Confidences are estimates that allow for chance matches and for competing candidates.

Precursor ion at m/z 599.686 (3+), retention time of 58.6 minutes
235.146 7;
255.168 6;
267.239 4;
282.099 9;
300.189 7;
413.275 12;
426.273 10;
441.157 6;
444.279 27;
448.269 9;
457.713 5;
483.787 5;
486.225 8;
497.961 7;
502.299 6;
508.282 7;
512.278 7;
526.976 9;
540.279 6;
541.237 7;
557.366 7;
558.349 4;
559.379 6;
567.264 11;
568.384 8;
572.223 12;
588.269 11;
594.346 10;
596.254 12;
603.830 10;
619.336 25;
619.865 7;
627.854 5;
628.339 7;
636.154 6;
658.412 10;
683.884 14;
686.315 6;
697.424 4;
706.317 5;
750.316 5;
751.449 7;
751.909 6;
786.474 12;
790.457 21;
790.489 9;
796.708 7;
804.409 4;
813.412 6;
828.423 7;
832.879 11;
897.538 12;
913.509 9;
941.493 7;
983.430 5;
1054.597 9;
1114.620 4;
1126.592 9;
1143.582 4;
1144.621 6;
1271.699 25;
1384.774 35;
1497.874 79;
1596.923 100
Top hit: SIVLLKNENQTLPISK (confidence 0.99)
PTMs: none
Molecular formula: C80H141N21O25
Monoisotopic mass: 1796.0407 Da
Bond coverage: 10 of 15
Order taken from the database: S1-I2, N7-E8, P13-K16
Fragment annotation: [(1596.92, "y14"), (1497.87, "y13"), (1384.77, "y12"), (444.28, "y4"), (1271.70, "y11"), (790.46, "y14-NH3++"), (683.88, "y12-H2O++"), (413.28, "b4"), (897.54, "b8"), (786.47, "y7"), (426.27, "y4-H2O"), (658.41, "y6"), (1126.59, "y10-NH3"), (557.37, "y5"), (300.19, "b3"), (1143.58, "y10")]

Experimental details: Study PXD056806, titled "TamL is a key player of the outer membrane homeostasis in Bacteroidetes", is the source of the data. The sample under study is from Flavobacterium johnsoniae. The sample: medium: CYE medium. Protease for the digest: trypsin. Measured on timsTOF Pro.